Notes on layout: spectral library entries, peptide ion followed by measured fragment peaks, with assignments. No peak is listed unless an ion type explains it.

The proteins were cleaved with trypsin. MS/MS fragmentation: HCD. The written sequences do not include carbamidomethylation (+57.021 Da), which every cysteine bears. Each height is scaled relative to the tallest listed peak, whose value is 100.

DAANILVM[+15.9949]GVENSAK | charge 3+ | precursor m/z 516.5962
102.055(18) immonium E | 129.102(81) y1-H2O | 130.086(17) y1-NH3 | 147.113(32) y1
159.077(100) a2 | 169.061(13) b2-H2O | 187.071(84) b2 | 200.139(27) y2-H2O
372.151(32) b4 | 485.235(36) b5 | 548.267(37) y5 | 704.357(59) y7
787.392(18) y8-CH4SO | 851.395(14) y8 | 886.468(15) y9-CH4SO
Confidence: 0.99

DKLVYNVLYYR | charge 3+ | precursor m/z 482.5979
136.076(68) immonium Y | 158.093(8) y1-NH3 | 175.119(51) y1 | 226.119(7) b2-H2O
244.129(7) b2 | 249.160(7) LY-CO internal | 277.154(7) LY internal | 278.114(7) YN internal
321.156(22) y2-NH3 | 338.183(24) y2 | 339.203(14) b3-H2O | 357.214(6) b3
456.282(24) b4 | 501.246(100) y3 | 614.330(78) y4 | 619.346(8) b5
713.398(14) y5 | 716.360(18) b6-NH3 | 733.387(9) b6
Confidence: 0.99

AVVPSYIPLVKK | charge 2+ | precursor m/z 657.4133
129.102(57) y1-H2O | 130.087(15) y1-NH3 | 136.076(44) immonium Y | 143.118(73) a2
147.113(32) y1 | 157.097(12) PS-CO internal | 171.113(100) b2 | 185.092(29) PS internal
211.145(16) IP internal | 275.207(17) y2 | 310.212(23) PLV internal | 330.145(14) PSY-H2O internal
348.155(30) PSY internal | 461.239(23) PSYI internal | 522.826(32) y9 2+ | 584.413(94) y5
697.497(18) y6 | 860.561(22) y7 | 947.596(25) y8 | 1044.647(66) y9
Confidence: 0.99

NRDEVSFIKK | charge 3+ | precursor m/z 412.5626
102.055(11) immonium E | 112.087(8) immonium R-NH3 | 120.081(45) immonium F | 129.103(82) y1-H2O
130.087(16) y1-NH3 | 147.113(21) y1 | 257.197(9) y2-H2O | 275.208(27) y2
386.178(20) b3 | 388.290(16) y3 | 487.226(31) a4 | 515.221(100) b4
535.363(14) y4 | 622.393(21) y5 | 683.312(8) b6-H2O
Confidence: 0.99